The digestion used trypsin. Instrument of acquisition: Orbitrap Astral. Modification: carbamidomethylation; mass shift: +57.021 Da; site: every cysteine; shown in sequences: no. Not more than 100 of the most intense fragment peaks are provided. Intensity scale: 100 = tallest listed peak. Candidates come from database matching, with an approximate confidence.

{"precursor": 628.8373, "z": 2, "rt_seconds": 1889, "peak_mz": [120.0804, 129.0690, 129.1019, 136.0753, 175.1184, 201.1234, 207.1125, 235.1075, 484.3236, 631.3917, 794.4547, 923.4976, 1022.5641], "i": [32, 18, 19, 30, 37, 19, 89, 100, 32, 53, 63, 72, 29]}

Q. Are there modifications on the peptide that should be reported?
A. The answer is no.

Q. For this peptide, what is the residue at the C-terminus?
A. Arginine [R].

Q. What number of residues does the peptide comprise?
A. It has 10 residues.

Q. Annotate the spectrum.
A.
120.0804: imm F
136.0753: imm Y
175.1184: y1
207.1125: a2
235.1075: b2
484.3236: y4
631.3917: y5
794.4547: y6
923.4976: y7
1022.5641: y8

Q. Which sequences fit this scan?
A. SFVEYFPLVR
Certainty: very high, 99%
Alternatives: -